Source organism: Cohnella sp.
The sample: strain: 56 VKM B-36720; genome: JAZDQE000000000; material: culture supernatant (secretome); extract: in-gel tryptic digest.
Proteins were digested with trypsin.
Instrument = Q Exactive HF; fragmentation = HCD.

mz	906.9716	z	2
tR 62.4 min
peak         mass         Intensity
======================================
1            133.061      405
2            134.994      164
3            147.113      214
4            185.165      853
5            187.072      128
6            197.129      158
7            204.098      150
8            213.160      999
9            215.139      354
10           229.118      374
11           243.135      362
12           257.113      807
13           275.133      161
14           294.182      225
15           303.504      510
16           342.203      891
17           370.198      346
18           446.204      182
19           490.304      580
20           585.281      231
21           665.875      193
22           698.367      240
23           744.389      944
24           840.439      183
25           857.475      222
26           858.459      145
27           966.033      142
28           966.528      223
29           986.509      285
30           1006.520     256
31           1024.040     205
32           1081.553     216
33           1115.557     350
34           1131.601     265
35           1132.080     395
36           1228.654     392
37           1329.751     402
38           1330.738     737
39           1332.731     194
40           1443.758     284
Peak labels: y1 +K = 147.113, y7 = 744.389, y8 +L = 857.475, y9 +E = 986.509, y10 +E = 1115.557, y11 +L = 1228.654, b2 +(+42.01)-DV = 257.113, b3 +L = 370.198, b5 +SQ = 585.281, b6 +L = 698.367, y8-NH3 = 840.439, a2 = 229.118, a3 = 342.203, int(VL-CO) = 185.165, int(VL) = 213.160, int(LE-CO) = 215.139, int(LE) = 243.135
Candidate: (+42.01)-DVLSQLEELPDLNSAK
Probability: 75%